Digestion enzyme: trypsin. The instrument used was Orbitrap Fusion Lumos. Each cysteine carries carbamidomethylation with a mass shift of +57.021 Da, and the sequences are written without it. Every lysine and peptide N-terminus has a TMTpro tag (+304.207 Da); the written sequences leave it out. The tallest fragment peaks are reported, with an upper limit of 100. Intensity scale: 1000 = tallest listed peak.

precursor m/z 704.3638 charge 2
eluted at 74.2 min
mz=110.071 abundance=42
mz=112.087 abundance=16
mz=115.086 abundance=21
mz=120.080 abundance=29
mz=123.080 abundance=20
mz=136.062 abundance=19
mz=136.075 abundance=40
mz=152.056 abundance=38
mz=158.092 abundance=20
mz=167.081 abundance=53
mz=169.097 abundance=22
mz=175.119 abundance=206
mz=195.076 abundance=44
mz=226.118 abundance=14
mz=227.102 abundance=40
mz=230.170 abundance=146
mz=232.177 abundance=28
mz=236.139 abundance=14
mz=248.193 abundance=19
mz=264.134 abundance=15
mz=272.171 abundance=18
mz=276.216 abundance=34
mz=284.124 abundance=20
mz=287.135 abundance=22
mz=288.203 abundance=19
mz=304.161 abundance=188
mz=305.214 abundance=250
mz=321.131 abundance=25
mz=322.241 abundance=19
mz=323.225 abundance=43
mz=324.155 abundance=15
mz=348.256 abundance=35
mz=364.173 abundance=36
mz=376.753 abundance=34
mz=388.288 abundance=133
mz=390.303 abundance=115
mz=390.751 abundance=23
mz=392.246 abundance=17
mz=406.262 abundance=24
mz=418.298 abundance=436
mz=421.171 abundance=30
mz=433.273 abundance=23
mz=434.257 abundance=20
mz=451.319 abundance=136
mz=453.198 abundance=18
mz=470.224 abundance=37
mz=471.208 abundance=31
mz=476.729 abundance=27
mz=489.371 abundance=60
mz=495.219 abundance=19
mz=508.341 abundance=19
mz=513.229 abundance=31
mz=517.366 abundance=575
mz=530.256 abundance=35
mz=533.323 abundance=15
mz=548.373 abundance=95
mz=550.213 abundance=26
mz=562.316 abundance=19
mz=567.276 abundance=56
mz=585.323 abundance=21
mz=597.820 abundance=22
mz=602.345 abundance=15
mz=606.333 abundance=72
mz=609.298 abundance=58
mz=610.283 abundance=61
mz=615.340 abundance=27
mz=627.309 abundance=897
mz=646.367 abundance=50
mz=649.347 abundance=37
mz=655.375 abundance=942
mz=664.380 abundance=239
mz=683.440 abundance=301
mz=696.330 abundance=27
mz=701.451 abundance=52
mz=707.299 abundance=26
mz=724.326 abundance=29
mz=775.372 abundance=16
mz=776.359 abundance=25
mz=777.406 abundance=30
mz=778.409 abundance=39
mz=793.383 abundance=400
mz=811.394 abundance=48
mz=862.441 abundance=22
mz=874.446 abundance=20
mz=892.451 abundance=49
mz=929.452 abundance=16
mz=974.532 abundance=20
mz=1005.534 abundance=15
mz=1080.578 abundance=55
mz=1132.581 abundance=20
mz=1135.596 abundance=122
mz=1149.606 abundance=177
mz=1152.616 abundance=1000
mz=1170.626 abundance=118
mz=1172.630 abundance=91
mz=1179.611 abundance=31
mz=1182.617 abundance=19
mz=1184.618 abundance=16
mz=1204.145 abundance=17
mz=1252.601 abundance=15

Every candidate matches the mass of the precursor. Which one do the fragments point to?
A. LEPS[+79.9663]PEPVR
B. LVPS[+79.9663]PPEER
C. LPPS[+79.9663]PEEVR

LVPS[+79.9663]PPEER, choice B. Matches (b and y ions) = 3 for A, 6 for B and 2 for C.

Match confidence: 0.99
Identified fragments:
- 112.087: imm. R-NH3
- 158.092: y1-NH3
- 175.119: y1
- 227.102: internal-PE
- 287.135: y2-NH3
- 304.161: y2
- 305.214: cleaved tag
- 324.155: internal-PPE
- 390.303: a1
- 418.298: b1
- 453.198: internal-PPEE
- 489.371: a2
- 513.229: y4-NH3
- 517.366: b2
- 530.256: y4
- 609.298: y5-H2O
- 610.283: y5-NH3
- 627.309: y5
- 655.375: precursor-H3PO4 2+
- 683.440: b4-H3PO4
- 696.330: y6-H3PO4
- 793.383: y7-H3PO4
- 892.451: y8-H3PO4